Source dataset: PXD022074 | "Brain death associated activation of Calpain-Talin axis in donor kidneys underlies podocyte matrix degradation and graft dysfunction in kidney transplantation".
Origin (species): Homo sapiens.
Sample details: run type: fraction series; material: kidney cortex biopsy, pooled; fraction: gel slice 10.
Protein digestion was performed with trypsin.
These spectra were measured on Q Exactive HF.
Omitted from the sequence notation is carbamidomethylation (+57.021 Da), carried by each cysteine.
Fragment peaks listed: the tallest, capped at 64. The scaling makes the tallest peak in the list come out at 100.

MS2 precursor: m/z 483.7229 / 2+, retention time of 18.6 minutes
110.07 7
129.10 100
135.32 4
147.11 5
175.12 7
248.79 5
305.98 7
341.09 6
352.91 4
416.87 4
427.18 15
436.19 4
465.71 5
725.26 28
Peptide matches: {"KICECEK": "95%"}
Modifications: only the fixed ones
Formula: C38H67N11O14S2
Theoretical neutral mass: 965.4310 Da
Precursor mass error: +0.2 ppm
Bonds covered: 3 of 6
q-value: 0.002
Protein's organism: Homo sapiens
Measured neutral mass: 965.431 Da
Stretches of unproven order: K1-I2, C3-E4, C5-E6
Ions assigned: 129.10 (y1-H2O), 725.26 (y5), 147.11 (y1), 436.19 (y3)